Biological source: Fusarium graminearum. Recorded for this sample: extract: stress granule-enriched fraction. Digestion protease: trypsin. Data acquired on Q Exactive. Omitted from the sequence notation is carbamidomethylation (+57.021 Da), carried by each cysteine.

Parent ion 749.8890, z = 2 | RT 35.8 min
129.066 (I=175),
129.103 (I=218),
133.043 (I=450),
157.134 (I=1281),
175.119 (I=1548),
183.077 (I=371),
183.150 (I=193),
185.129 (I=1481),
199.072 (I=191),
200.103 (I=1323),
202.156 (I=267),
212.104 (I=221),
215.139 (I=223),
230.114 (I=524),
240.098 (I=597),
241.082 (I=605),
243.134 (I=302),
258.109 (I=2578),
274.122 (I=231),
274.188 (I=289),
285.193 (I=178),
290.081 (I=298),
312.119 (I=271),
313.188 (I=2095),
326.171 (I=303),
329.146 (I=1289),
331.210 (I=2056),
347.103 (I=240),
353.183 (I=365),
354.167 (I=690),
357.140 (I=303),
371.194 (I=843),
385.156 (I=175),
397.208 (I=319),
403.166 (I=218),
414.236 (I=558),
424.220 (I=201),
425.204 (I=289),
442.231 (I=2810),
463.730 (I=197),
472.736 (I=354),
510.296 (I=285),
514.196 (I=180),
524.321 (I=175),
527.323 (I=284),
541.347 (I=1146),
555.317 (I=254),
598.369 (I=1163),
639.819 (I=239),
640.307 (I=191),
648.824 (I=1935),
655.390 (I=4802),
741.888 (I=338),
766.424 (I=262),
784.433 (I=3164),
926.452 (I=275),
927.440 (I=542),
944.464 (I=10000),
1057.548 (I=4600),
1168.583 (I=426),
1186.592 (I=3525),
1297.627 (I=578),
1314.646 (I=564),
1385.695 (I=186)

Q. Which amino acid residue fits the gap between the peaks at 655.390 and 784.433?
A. Measured gap 129.043 versus residue mass 129.043: a match to glutamate (E).

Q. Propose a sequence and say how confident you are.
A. LAQEICEGGPIGVR
Match probability: 99%
Next best: none found

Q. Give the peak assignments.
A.
175.119	y1
274.188	y2
331.210	y3
541.347	y5
598.369	y6
655.390	y7
784.433	y8
944.464	y9
472.736	y9^2
1057.548	y10
1186.592	y11
1314.646	y12
1385.695	y13
185.129	b2
313.188	b3
442.231	b4
555.317	b5
524.321	y5-NH3
766.424	y8-H2O
926.452	y9-H2O
927.440	y9-NH3
463.730	y9-H2O^2
1297.627	y12-NH3
648.824	y12-H2O^2
424.220	b4-H2O
425.204	b4-NH3
157.134	a2
285.193	a3
414.236	a4
527.323	a5
200.103	int(AQ)
212.104	int(GGP)
215.139	int(EI-CO)
230.114	int(QE-CO)
240.098	int(QE-H2O)
243.134	int(EI)
258.109	int(QE)
274.122	int(IC)
290.081	int(CE)
329.146	int(AQE)
347.103	int(CEG)
353.183	int(QEI-H2O)
371.194	int(QEI)
385.156	int(EIC-H2O)
403.166	int(EIC)
133.043	immonium C(cam)

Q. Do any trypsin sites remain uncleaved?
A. Zero.

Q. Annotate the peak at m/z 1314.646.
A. Assignment for m/z 1314.646: y12, i.e. the last 12 residues (QEICEGGPIGVR), charge 1+.